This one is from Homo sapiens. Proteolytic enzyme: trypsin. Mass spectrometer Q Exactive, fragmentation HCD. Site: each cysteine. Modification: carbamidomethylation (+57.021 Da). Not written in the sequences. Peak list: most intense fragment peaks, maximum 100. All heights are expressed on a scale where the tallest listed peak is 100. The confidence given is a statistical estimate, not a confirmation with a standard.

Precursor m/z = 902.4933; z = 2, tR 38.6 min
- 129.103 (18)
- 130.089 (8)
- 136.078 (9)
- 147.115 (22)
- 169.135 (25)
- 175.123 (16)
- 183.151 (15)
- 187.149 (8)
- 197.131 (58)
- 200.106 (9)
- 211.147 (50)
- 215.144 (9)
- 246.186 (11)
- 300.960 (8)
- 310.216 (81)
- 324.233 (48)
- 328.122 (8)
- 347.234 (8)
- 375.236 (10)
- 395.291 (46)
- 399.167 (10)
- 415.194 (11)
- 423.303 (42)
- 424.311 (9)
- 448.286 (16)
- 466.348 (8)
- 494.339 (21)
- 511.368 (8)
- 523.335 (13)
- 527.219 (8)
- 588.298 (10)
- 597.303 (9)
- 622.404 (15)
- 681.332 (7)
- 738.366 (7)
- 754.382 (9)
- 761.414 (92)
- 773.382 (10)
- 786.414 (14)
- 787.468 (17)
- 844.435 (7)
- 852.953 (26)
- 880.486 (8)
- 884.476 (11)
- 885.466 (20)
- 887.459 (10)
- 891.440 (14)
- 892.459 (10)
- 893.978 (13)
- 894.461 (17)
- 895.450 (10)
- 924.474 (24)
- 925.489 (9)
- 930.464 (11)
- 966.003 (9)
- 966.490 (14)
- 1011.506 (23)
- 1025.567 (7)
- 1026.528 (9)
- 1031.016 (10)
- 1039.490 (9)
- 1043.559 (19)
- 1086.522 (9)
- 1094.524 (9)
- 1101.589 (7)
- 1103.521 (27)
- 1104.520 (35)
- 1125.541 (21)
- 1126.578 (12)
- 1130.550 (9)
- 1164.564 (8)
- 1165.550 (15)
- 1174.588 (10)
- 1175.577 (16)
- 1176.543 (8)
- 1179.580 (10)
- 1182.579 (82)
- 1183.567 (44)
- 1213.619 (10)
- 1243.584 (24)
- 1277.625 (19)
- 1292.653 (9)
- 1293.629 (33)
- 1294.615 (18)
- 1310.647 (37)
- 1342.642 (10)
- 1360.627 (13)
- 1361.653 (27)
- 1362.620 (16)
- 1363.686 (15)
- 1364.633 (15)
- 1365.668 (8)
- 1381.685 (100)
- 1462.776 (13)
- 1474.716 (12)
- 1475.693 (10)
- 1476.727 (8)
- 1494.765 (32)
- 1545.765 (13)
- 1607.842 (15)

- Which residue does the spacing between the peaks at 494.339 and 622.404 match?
  Measured gap 128.065 versus residue mass 128.059: a match to glutamine (Q).

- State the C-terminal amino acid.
  K = lysine.

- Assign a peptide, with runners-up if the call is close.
  VPLIAQGNSYPSETTVK
Confidence in the match: 0.99

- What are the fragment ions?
  y1-H2O at 129.103, y1-NH3 at 130.089, Y immonium at 136.078, y1 at 147.115, a2 at 169.135, int PL-CO at 183.151, b2 at 197.131, int AQ at 200.106, int PL at 211.147, y2 at 246.186, b3 at 310.216, int PLI at 324.233, y3 at 347.234, b4 at 423.303, y4 at 448.286, b5 at 494.339, b6 at 622.404, y7 at 761.414, y16-NH3++ at 844.435, y16++ at 852.953, b9 at 880.486, parent-NH3++ at 893.978, y8 at 924.474, y9 at 1011.506, b10-H2O at 1025.567, b10-NH3 at 1026.528, b10 at 1043.559, y10 at 1125.541, y11-H2O at 1164.564, y11-NH3 at 1165.550, y11 at 1182.579, y12-NH3 at 1293.629, y12 at 1310.647, y13-H2O at 1363.686, y13-NH3 at 1364.633, y13 at 1381.685, y14-H2O at 1476.727, y14 at 1494.765, y15 at 1607.842

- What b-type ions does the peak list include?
  b2, b3, b4, b5, b6, b9 and b10.

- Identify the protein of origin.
  Laminin subunit gamma-1 (LAMC1, P11047), residues 606 to 622.

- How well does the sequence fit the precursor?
  The calculated value is m/z 902.4780, and the resulting error is +17.0 ppm.

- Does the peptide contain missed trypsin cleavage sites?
  Count: 0.